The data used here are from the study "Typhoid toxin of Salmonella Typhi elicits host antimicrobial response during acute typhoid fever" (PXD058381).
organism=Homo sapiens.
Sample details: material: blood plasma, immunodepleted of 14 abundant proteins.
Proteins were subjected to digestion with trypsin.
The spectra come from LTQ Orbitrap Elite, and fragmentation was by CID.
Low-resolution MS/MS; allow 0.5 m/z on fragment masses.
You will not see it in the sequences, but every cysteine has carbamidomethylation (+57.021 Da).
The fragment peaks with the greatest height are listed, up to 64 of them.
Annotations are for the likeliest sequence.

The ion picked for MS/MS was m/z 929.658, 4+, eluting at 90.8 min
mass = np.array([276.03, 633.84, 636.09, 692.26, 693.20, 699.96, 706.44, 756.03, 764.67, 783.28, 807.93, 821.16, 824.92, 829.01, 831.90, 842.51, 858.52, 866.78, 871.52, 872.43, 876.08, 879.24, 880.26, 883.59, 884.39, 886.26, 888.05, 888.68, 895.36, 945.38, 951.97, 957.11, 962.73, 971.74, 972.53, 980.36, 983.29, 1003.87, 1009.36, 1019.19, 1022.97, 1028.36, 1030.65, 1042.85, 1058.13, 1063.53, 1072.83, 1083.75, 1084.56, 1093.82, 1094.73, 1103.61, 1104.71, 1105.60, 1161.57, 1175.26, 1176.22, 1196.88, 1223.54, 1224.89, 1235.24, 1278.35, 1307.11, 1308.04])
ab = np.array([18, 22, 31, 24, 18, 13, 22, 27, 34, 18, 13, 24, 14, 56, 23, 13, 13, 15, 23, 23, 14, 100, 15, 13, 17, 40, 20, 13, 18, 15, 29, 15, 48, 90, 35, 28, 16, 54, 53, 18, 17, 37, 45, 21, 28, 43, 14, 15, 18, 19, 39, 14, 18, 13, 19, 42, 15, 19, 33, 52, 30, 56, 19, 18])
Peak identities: none
Match: no confident match
Precursor neutral mass: 3714.603 Da